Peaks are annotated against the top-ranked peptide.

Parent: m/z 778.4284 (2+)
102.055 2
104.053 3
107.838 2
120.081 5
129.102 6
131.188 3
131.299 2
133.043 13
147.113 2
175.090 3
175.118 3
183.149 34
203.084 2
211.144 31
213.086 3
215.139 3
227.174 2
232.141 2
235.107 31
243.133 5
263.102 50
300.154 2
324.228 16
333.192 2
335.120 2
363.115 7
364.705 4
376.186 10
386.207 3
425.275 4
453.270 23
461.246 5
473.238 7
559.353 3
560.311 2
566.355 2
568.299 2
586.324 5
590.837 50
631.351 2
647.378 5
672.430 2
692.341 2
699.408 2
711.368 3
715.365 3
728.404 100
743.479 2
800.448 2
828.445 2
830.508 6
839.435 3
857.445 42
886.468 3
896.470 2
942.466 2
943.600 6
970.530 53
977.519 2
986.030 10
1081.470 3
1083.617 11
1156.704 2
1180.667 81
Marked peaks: [(102.055, "Imm-E"), (120.081, "Imm-F"), (175.118, "y1"), (183.149, "int LP-CO"), (211.144, "int LP"), (215.139, "int LE-CO"), (227.174, "int IL"), (232.141, "y2"), (235.107, "a2"), (243.133, "int LE"), (263.102, "b2"), (324.228, "int LPI"), (364.705, "y7++"), (376.186, "b3"), (453.270, "int PILE"), (461.246, "y4"), (473.238, "b4"), (560.311, "y5"), (586.324, "b5"), (590.837, "y11++"), (631.351, "y6"), (647.378, "y12++"), (699.408, "b6"), (728.404, "y7"), (800.448, "a7"), (828.445, "b7"), (839.435, "y8-H2O"), (857.445, "y8"), (970.530, "y9"), (1083.617, "y10"), (1180.667, "y11")]
Hits:
  DFLPILEPAVQTGR, probability 99%
Elemental formula: C71H114N18O21
Precursor error: +1.1 ppm
Explained intensity: 84%

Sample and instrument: Proteins were cut into peptides with trypsin. For these measurements the instrument was Orbitrap Exploris 480 and fragmentation was done by HCD.